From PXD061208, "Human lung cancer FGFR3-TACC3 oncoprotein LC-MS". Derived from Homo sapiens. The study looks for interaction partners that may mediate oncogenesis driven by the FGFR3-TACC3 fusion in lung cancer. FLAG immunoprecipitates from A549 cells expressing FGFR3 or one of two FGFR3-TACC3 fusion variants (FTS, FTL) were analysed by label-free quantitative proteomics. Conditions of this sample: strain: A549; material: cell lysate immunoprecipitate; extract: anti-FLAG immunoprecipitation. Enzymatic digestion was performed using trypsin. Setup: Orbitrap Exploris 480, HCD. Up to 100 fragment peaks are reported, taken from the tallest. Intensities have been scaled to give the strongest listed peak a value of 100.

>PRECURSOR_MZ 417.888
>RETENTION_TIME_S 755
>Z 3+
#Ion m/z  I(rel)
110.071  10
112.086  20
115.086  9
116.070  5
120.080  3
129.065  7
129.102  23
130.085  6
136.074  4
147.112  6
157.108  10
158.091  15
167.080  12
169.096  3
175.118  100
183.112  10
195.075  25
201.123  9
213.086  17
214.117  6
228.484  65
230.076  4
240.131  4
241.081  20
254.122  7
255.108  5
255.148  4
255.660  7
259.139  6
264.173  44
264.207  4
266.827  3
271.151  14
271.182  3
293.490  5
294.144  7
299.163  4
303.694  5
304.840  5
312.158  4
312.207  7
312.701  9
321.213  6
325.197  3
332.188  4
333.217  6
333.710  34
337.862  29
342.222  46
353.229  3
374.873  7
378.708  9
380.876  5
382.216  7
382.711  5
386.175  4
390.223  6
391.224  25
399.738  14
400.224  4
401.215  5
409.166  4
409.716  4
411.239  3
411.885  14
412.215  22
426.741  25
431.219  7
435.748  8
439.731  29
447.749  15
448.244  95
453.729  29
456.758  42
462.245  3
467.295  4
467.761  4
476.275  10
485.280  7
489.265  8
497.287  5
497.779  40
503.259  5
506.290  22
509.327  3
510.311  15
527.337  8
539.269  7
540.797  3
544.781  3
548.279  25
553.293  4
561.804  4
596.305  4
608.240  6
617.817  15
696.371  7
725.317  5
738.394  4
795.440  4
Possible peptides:
- EE[-18.0106]VNDRPVRR: 75%
- E[-18.0106]EVNDRPVRR: 10%
Source protein: Protein PRRC2C (PRRC2C, Q9Y520)
Position in protein: 1003-1012
Protein's organism: Homo sapiens
Marked peaks for the first candidate: 112.086 = immonium R-NH3, 157.108 = y1-H2O, 158.091 = y1-NH3, 175.118 = y1, 213.086 = a2, 214.117 = VN internal, 230.076 = ND internal, 241.081 = b2, 255.660 = y4-NH3^2+, 264.173 = y4^2+, 304.840 = y7^3+, 312.158 = a3, 333.710 = y5-NH3^2+, 337.862 = y8^3+, 342.222 = y5^2+, 353.229 = RPV internal, 374.873 = y9^3+, 386.175 = NDR internal, 391.224 = y6-NH3^2+, 399.738 = y6^2+, 411.885 = p-H2O^3+, 412.215 = p-NH3^3+, 447.749 = y7-H2O^2+, 448.244 = y7-NH3^2+, 456.758 = y7^2+, 497.287 = y8-H2O^2+, 497.779 = y8-NH3^2+, 506.290 = y8^2+, 509.327 = y4-H2O, 510.311 = y4-NH3, 527.337 = y4, 539.269 = b9^2+, 553.293 = y9-NH3^2+, 561.804 = y9^2+, 725.317 = b6